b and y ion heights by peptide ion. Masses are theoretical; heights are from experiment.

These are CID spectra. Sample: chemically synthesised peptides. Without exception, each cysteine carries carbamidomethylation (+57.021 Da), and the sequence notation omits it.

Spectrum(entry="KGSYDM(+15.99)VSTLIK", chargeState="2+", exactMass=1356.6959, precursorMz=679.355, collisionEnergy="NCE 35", mz_array=[260.197, 474.329, 551.246, 561.361, 660.429, 797.350, 807.464, 884.382, 922.491, 985.430, 1085.555, 1098.514, 1172.587, 1211.598, 1229.608], intensity_array=[20, 20, 70, 30, 20, 30, 70, 10, 30, 40, 10, 100, 20, 90, 80], label=["y2+", "y4+", "b5+", "y5+", "y6+", "b7+", "y7+", "b8+", "y8+", "b9+", "y9+", "b10+", "y10+", "b11+", "y11+"])

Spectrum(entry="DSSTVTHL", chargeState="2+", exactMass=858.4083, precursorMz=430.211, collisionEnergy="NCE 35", mz_array=[132.102, 203.066, 269.161, 290.098, 329.182, 364.664, 370.208, 372.698, 391.146, 469.277, 490.214, 570.325, 591.262, 657.357, 728.321], intensity_array=[5, 52, 10, 10, 10, 14, 90, 38, 19, 57, 29, 52, 5, 100, 24], label=["y1+", "b2+", "y2+", "b3+", "y6++", "b7++", "y3+", "y7++", "b4+", "y4+", "b5+", "y5+", "b6+", "y6+", "b7+"])

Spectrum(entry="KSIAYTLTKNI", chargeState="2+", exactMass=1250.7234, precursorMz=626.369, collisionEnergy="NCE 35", mz_array=[216.134, 246.145, 294.689, 329.218, 332.687, 374.240, 400.255, 439.753, 475.287, 503.800, 560.822, 562.322, 563.319, 588.372, 664.366, 689.419, 777.451, 852.483, 878.498, 923.520, 1006.593, 1036.604, 1123.636], intensity_array=[2, 19, 2, 4, 1, 13, 11, 3, 14, 15, 100, 2, 30, 8, 11, 26, 28, 21, 39, 12, 66, 9, 31], label=["b2+", "y2+", "y5++", "b3+", "b6++", "y3+", "b4+", "b8++", "y4+", "b9++", "b10++", "y10++", "b5+", "y5+", "b6+", "y6+", "b7+", "y7+", "b8+", "y8+", "b9+", "y9+", "y10+"])

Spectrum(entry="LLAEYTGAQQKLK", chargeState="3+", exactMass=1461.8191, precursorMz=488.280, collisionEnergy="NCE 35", mz_array=[227.175, 298.213, 437.261, 518.793, 583.314, 618.833, 675.375], intensity_array=[29, 1, 1, 12, 10, 100, 24], label=["b2+", "b3+", "y8++", "y9++", "y10++", "y11++", "y12++"])

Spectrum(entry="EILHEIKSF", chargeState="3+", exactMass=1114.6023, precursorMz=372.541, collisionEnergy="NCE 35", mz_array=[166.086, 311.663, 381.213, 437.245, 475.769, 494.297], intensity_array=[3, 1, 100, 39, 3, 1], label=["y1+", "b5++", "y3+", "y7++", "b8++", "y4+"])

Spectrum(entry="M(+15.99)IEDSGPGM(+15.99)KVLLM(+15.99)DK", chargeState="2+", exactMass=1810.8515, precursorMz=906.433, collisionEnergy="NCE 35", mz_array=[409.175, 505.196, 522.259, 592.228, 635.343, 654.339, 711.852, 734.412, 776.373, 803.324, 833.380, 862.507, 1163.616, 1177.523, 1220.638, 1290.607, 1307.670, 1403.691], intensity_array=[25, 50, 50, 25, 50, 75, 25, 25, 50, 50, 100, 25, 50, 50, 25, 50, 75, 25], label=["y3+", "b4+", "y4+", "b5+", "y5+", "y12++", "y13++", "y6+", "y14++", "b8+", "b15++", "y7+", "y10+", "b11+", "y11+", "b12+", "y12+", "b13+"])

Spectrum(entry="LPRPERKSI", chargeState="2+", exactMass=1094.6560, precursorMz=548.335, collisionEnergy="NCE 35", mz_array=[347.229, 367.245, 375.224, 439.272, 443.267, 482.788, 491.793, 503.330, 593.341, 729.425, 749.442], intensity_array=[2, 3, 3, 21, 6, 12, 100, 3, 6, 11, 2], label=["y3+", "b3+", "b6++", "b7++", "y7++", "b8++", "y8++", "y4+", "b5+", "y6+", "b6+"])

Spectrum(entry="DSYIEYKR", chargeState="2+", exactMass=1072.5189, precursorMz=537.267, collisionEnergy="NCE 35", mz_array=[175.119, 203.066, 303.214, 354.706, 366.130, 436.237, 466.277, 479.753, 595.320, 608.256, 708.404, 771.320, 871.467], intensity_array=[9, 3, 7, 11, 22, 67, 43, 72, 100, 6, 75, 3, 15], label=["y1+", "b2+", "y2+", "y5++", "b3+", "y6++", "y3+", "y7++", "y4+", "b5+", "y5+", "b6+", "y6+"])

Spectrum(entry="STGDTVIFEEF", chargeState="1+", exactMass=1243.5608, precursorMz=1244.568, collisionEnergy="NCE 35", mz_array=[361.135, 561.251, 571.240, 674.336, 684.324, 783.392, 821.404, 884.440, 950.447, 999.467, 1056.488, 1079.489], intensity_array=[3, 8, 5, 26, 22, 5, 21, 3, 54, 2, 7, 100], label=["b4+", "b6+", "y4+", "b7+", "y5+", "y6+", "b8+", "y7+", "b9+", "y8+", "y9+", "b10+"])

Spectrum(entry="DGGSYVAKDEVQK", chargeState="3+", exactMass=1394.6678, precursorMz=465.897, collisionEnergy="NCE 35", mz_array=[147.113, 173.056, 230.077, 275.171, 317.109, 373.706, 374.240, 389.690, 409.224, 447.204, 458.759, 503.282, 540.290, 561.259, 583.806, 612.317, 618.309, 625.288, 640.828, 746.404, 778.373], intensity_array=[3, 8, 3, 2, 3, 20, 10, 30, 33, 7, 26, 5, 33, 8, 62, 100, 10, 7, 20, 3, 2], label=["y1+", "b2+", "b3+", "y2+", "b4+", "y6++", "y3+", "b8++", "y7++", "b9++", "y8++", "y4+", "y9++", "b11++", "y10++", "y11++", "y5+", "b12++", "y12++", "y6+", "b8+"])

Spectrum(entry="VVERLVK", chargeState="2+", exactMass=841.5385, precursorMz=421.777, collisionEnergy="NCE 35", mz_array=[147.113, 199.144, 246.181, 299.190, 348.724, 372.242, 515.366, 597.372, 644.409, 696.440, 743.477], intensity_array=[2, 2, 15, 2, 4, 84, 1, 100, 5, 3, 10], label=["y1+", "b2+", "y2+", "b5++", "b6++", "y6++", "y4+", "b5+", "y5+", "b6+", "y6+"])

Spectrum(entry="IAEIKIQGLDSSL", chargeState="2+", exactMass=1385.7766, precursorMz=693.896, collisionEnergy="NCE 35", mz_array=[219.134, 306.166, 314.171, 421.193, 427.255, 483.803, 534.277, 537.314, 541.316, 555.350, 584.832, 591.298, 601.835, 628.348, 637.354, 668.434, 719.357, 796.493, 832.441, 853.514, 960.536, 966.598, 1073.620, 1081.625, 1168.657, 1202.663, 1255.689, 1273.700], intensity_array=[6, 5, 14, 20, 16, 3, 6, 3, 8, 15, 11, 61, 13, 25, 16, 27, 20, 100, 20, 12, 36, 75, 19, 24, 13, 15, 2, 2], label=["y2+", "y3+", "b3+", "y4+", "b4+", "b9++", "y5+", "y10++", "b10++", "b5+", "b11++", "y6+", "y11++", "b12++", "y12++", "b6+", "y7+", "b7+", "y8+", "b8+", "y9+", "b9+", "y10+", "b10+", "b11+", "y11+", "b12+", "y12+"])